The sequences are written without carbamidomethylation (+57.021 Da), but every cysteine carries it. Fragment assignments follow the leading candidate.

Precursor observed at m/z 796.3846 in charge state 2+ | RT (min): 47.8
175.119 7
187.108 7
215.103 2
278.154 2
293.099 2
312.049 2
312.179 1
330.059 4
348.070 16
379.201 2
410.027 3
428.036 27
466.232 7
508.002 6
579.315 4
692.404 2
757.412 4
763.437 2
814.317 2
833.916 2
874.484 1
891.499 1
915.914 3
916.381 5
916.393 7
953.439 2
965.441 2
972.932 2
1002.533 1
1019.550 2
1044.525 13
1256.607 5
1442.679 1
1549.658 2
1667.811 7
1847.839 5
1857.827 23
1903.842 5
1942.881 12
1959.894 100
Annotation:
  278.154 y2
  379.201 y3
  466.232 y4
  579.315 y5
  692.404 y6
  763.437 y7
  891.499 y8
  1019.550 y9
  215.103 b2
  1002.533 y9-NH3
  187.108 a2
Peptide matches:
1. DVNDEQQALISTMK [0.90]
Molecular formula: C65H110N18O26S
Mass error: -0.8 ppm
Intensity explained: 11%
Bonds covered: 9 of 13
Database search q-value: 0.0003
Neutral mass: 1590.755 Da

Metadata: The sample was digested using trypsin.